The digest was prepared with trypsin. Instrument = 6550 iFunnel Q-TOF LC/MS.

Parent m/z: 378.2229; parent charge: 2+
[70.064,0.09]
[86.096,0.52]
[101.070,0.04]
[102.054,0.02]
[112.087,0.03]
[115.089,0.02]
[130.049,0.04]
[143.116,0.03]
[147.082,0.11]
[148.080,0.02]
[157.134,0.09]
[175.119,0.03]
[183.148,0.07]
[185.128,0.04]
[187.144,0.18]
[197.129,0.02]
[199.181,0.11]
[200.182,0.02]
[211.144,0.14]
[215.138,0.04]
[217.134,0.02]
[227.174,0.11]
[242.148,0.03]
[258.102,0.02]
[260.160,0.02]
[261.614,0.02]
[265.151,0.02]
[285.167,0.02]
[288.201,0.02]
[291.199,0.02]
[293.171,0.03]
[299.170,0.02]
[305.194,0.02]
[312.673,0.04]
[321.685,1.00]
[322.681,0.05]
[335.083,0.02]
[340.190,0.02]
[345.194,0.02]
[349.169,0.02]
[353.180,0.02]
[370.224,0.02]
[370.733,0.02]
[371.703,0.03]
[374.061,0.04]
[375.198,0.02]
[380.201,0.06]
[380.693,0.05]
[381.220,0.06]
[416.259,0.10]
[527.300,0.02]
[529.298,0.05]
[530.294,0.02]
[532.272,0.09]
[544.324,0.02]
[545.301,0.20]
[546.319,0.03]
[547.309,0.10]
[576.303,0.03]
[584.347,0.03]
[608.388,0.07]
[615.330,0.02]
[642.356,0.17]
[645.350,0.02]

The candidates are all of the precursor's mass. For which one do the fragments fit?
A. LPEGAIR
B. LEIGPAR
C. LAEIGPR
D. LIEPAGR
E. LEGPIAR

A = LPEGAIR.

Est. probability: 0.95
Interpreted peaks:
  70.064 immonium P
  86.096 immonium L/I
  102.054 immonium E
  112.087 immonium R-NH3
  157.134 internal AI-CO
  175.119 y1
  183.148 a2
  185.128 internal AI
  211.144 b2
  242.148 internal GAI
  288.201 y2
  312.673 y6-H2O²⁺
  321.685 y6²⁺
  340.190 b3
  416.259 y4
  527.300 y5-H2O
  545.301 y5
  642.356 y6